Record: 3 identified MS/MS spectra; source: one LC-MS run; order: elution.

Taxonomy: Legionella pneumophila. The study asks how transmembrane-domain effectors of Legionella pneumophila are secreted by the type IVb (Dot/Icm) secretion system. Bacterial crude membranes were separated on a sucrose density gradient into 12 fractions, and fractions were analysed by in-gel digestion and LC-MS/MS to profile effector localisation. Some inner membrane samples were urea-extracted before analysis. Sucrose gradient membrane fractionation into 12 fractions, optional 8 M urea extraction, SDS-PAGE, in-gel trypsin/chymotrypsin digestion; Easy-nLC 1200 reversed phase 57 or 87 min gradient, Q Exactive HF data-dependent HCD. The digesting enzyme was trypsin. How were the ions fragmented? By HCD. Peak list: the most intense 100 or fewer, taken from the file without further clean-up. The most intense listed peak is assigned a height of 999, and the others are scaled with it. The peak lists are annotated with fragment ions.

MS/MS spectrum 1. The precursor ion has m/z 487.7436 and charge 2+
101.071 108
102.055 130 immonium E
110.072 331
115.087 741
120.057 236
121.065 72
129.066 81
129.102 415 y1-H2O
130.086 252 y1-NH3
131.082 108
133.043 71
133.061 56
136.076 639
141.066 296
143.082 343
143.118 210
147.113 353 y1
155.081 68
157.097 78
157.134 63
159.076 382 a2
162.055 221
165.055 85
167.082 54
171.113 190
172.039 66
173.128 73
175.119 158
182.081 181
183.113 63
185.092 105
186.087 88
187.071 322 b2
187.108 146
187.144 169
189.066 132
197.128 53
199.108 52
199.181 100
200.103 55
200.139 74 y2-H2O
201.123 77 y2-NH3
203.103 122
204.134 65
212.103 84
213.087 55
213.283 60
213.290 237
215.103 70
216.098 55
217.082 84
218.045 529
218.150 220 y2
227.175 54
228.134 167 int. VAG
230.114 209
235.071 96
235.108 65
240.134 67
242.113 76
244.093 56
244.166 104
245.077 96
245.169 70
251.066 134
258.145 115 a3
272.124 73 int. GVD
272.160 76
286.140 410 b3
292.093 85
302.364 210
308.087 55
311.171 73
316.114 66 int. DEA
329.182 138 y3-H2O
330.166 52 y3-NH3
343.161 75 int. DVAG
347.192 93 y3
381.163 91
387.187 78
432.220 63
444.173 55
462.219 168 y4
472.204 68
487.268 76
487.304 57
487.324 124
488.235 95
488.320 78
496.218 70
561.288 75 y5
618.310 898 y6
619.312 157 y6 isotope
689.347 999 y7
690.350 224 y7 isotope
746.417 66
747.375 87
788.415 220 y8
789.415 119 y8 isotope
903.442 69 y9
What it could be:
- ADVAGVDEAK: firm
Mods: none | Share of listed intensity explained: 40% | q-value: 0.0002 | Species: Legionella pneumophila

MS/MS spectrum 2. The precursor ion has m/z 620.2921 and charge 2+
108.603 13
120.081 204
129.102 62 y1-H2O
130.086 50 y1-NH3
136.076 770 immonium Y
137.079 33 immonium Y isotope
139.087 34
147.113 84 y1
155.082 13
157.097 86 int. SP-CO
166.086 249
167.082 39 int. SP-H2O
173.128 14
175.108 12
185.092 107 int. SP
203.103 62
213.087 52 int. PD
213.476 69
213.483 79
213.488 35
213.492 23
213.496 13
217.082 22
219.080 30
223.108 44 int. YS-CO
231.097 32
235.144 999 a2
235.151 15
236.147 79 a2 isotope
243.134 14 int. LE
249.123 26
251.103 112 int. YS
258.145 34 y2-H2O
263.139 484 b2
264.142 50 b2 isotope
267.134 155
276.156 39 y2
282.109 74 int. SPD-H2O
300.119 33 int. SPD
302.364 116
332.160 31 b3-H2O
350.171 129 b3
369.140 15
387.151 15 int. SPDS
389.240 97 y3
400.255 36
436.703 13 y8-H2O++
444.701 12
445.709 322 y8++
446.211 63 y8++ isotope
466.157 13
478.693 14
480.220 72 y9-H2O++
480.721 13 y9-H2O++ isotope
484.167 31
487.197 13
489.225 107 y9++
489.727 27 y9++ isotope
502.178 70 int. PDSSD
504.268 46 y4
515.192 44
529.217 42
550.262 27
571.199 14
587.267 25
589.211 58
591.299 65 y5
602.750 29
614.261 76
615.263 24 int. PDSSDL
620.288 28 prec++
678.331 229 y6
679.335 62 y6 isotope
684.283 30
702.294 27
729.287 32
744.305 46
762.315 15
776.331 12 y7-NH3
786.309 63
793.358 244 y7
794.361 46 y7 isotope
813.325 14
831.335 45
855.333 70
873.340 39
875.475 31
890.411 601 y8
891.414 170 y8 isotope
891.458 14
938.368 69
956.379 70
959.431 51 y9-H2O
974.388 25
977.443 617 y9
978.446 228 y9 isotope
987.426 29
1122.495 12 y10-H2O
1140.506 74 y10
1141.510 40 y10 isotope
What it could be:
- VYSPDSSDLEK: firm
Mods: none | Share of listed intensity explained: 75% | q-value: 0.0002

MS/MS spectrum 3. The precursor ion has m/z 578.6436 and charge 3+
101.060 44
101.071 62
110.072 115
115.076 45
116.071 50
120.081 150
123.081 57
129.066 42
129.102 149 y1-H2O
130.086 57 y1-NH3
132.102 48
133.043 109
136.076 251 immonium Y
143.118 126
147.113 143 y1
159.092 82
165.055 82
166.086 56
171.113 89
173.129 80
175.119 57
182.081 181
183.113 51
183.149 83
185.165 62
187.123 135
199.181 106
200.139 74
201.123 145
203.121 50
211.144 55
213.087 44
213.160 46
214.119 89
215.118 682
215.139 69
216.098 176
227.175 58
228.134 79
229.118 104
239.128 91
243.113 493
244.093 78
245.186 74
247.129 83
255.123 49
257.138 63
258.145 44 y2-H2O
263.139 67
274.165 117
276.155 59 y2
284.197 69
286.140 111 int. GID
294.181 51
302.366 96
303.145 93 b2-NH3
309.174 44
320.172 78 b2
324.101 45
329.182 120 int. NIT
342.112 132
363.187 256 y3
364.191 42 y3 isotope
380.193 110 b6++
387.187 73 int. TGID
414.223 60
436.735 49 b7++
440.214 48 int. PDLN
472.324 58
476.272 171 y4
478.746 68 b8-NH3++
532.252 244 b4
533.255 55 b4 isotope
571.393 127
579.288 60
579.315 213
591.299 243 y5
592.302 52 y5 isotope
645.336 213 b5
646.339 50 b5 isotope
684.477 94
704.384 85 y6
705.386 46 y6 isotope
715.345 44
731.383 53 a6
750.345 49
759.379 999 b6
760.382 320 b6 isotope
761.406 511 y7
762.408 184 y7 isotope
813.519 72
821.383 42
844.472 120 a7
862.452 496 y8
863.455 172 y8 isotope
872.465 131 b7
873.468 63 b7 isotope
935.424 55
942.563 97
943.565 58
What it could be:
- YRPDLNITGIDISEK: firm
Mods: none | Share of listed intensity explained: 49% | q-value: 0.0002